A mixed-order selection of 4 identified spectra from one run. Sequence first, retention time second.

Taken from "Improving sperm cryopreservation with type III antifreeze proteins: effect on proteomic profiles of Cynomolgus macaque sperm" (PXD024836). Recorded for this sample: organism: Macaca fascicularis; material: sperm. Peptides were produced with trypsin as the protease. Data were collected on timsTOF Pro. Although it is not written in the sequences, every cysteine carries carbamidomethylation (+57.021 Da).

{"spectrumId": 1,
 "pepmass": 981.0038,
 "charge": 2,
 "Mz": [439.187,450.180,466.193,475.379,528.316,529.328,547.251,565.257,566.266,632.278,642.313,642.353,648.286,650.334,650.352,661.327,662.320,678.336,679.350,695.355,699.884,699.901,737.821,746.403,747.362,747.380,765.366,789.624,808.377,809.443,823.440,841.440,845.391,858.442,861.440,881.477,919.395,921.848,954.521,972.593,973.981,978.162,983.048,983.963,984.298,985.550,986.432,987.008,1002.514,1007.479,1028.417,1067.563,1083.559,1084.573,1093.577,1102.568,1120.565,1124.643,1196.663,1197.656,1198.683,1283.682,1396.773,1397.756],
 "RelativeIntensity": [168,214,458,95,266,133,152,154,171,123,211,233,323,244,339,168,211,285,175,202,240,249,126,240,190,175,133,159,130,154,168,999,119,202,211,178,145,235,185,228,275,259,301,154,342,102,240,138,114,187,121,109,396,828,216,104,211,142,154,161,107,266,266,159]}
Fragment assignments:
- 528.316: y4
- 841.440: y7 +PTD
- 954.521: y8 +L
- 1083.559: y9 +E
- 1196.663: y10 +I
- 1283.682: y11 +S
- 642.353: y11++
- 1396.773: y12 +L
- 466.193: b4
- 565.257: b5 +V
- 678.336: b6 +L
- 765.366: b7 +S
- 1007.479: b9 +IE
- 1120.565: b10 +L
- 823.440: y7-H2O
- 547.251: b5-H2O
- 661.327: b6-NH3
- 747.362: b7-H2O
- 861.440: b8-NH3
- 1102.568: b10-H2O
- 1197.656: y10 13C
Assignment: STNYVLSIELPTDRPQK
Probability correct: 99%
Alternative assignments: none
Elution time: 45.3 minutes

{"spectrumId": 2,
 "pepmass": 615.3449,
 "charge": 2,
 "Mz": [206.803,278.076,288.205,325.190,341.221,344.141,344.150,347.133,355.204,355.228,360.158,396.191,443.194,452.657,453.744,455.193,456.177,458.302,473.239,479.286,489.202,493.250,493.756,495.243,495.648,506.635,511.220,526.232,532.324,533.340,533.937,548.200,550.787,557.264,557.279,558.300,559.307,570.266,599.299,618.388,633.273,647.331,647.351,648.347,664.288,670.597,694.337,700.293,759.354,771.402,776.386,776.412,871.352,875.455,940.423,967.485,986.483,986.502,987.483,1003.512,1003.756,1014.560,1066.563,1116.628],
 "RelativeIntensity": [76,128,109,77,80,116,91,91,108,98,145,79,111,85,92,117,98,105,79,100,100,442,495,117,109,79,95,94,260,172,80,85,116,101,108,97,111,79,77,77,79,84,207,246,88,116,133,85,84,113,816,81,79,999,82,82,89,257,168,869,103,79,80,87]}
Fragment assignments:
- 288.205: y2 +LR
- 532.324: y4 +LM
- 647.351: y5 +D
- 776.386: y6 +E
- 875.455: y7 +V
- 1003.512: y8 +Q
- 355.228: b3 +LIQ
- 759.354: y6-NH3
- 986.502: y8-NH3
- 493.250: y8-H2O++
- 493.756: y8-NH3++
- 344.141: internal VED
- 360.158: internal DLM
- 473.239: internal DLML
Assignment: LIQVEDLMLR
Probability correct: 99%
Alternative assignments: none
Elution time: 57.6 minutes

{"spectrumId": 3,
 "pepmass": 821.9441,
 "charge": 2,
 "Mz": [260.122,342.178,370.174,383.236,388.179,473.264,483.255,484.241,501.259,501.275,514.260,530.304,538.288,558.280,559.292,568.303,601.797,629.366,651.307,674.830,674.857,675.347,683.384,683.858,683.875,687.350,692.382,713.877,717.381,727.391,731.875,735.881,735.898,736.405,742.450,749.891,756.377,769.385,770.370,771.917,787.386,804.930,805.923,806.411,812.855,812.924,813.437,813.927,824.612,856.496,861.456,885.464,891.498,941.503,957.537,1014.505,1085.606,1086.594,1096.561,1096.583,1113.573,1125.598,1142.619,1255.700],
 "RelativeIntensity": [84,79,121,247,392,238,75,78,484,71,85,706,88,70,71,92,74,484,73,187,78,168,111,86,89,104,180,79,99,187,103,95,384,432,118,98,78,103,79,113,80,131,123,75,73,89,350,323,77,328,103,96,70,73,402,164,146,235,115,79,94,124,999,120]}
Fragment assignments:
- 383.236: y3 +VHK
- 530.304: y4 +F
- 629.366: y5 +V
- 742.450: y6 +L
- 856.496: y7 +N
- 957.537: y8 +T
- 1085.606: y9 +Q
- 1142.619: y10 +G
- 1255.700: y11 +L
- 692.382: y12++ +Q
- 735.898: y13++ +S
- 260.122: b3 +TAS
- 388.179: b4 +Q
- 501.259: b5 +L
- 558.280: b6 +G
- 787.386: b8 +QT
- 1014.505: b10 +NL
- 1113.573: b11 +V
- 1125.598: y10-NH3
- 683.384: y12-H2O++
- 683.875: y12-NH3++
- 727.391: y13-NH3++
- 370.174: b4-H2O
- 483.255: b5-H2O
- 484.241: b5-NH3
- 769.385: b8-H2O
- 770.370: b8-NH3
- 1096.561: b11-NH3
- 473.264: a5
- 812.924: precursor-H2O++
- 813.437: precursor-NH3++
- 736.405: y13++ 13C
Assignment: TASQLGQTNLVFVHK
Probability correct: 99%
Alternative assignments: none
Elution time: 46.1 minutes

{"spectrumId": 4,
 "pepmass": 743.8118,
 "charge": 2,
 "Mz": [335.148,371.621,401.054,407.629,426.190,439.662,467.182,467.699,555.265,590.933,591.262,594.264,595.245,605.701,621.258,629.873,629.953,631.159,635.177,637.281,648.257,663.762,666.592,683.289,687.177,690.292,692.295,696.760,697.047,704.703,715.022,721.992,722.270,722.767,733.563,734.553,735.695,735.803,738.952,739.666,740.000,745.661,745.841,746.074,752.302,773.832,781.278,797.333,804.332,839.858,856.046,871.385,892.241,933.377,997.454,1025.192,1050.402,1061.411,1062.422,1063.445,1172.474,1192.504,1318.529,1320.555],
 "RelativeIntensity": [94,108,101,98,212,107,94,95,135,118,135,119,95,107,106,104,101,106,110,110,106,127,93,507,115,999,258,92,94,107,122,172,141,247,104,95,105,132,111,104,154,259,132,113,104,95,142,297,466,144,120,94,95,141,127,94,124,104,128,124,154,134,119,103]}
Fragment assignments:
- 335.148: y2 +CR
- 690.292: y6
- 804.332: y7 +N
- 933.377: y8 +E
- 467.182: y8++
- 1061.411: y9 +Q
- 595.245: y10++ +Q
- 1318.529: y11 +E
- 426.190: b4
- 683.289: b6 +QE
- 797.333: b7 +N
- 1172.474: y10-NH3
- 1062.422: y9 13C
Assignment: PAEQQENPSGNCR
Probability correct: 99%
Alternative assignments: none
Elution time: 35.1 minutes